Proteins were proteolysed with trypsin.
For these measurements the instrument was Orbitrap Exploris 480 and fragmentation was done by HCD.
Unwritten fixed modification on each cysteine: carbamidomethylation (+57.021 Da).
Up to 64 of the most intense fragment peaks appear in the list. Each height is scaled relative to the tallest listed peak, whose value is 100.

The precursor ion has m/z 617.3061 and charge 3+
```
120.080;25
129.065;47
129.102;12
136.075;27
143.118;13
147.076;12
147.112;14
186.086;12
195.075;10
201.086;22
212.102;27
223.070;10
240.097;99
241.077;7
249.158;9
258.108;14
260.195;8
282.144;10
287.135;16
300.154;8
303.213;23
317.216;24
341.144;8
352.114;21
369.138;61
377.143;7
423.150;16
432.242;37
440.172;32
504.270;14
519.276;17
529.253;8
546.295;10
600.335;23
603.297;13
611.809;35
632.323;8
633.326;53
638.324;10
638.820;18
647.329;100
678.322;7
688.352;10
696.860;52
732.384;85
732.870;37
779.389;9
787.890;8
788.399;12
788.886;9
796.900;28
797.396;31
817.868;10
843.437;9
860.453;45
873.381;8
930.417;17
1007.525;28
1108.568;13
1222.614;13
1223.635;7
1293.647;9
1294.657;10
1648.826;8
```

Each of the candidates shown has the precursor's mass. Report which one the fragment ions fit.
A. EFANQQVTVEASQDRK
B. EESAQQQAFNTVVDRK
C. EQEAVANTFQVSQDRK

C

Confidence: firm
Ions assigned: y1 = 147.112 | y2 = 303.213 | y4 = 546.295 | y5 = 633.326 | y7 = 860.453 | y8 = 1007.525 | y8++ = 504.270 | y9 = 1108.568 | y10 = 1222.614 | y10++ = 611.809 | y11 = 1293.647 | y11++ = 647.329 | y12++ = 696.860 | y13++ = 732.384 | y14++ = 796.900 | b2 = 258.108 | y1-H2O = 129.102 | y7-NH3 = 843.437 | y10-NH3++ = 603.297 | y11-H2O++ = 638.324 | y11-NH3++ = 638.820 | y12-NH3++ = 688.352 | y14-H2O++ = 787.890 | b2-H2O = 240.097 | b2-NH3 = 241.077 | b3-H2O = 369.138 | b4-H2O = 440.172 | AN internal = 186.086 | EA internal = 201.086 | EAV-H2O internal = 282.144 | ANT internal = 287.135 | EAV internal = 300.154 | imm F = 120.080 | y14-H2O++ 13C = 788.399 | y14++ 13C = 797.396 | y11 13C = 1294.657